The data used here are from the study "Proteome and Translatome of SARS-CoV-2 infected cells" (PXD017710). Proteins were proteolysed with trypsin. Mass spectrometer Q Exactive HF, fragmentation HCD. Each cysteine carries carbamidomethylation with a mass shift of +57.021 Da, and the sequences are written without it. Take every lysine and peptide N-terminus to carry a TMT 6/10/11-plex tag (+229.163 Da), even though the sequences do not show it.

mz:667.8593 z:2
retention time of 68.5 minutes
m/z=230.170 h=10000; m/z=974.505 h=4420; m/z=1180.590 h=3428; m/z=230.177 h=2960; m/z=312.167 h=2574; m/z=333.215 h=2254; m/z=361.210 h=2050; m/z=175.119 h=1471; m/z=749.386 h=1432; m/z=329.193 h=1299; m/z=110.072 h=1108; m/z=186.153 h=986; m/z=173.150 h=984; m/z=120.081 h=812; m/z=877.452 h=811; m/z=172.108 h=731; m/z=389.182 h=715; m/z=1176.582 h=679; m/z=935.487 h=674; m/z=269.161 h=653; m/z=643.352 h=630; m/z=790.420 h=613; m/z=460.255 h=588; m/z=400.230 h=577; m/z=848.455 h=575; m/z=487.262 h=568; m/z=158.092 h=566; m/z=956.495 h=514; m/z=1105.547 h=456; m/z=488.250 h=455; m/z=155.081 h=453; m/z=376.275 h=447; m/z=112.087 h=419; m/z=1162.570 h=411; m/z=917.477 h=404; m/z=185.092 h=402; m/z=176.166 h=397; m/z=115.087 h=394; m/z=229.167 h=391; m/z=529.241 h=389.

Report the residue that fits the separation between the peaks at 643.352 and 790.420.
It works out to 147.068, which fits phenylalanine (F) (residue mass 147.068).

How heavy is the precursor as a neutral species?
Using (m/z − 1.00728) × 2, the mass is 1333.704 Da.

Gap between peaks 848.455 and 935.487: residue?
Observed difference: 87.032. Matching residue: serine (S). Residue mass: 87.032.

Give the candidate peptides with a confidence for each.
MPSFGVSAPGR
How sure: 99%

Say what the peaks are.
230.17  whole tag
974.51  y10
312.17  y3-NH3
333.22  a1
361.21  b1
175.12  y1
749.39  b5
329.19  y3
120.08  F immonium
877.45  y9
389.18  PSFG internal
935.49  b7
643.35  y7
790.42  y8
400.23  y4
848.46  b6
487.26  y5
158.09  y1-NH3
956.50  y10-H2O
488.25  PSFGV internal
155.08  PG internal
112.09  R-NH3 immonium
917.48  b7-H2O
185.09  PS internal

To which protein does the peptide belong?
Protein AHNAK2 (AHNAK2, Q8IVF2), residues 1995 to 2005.

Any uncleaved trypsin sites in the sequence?
Zero.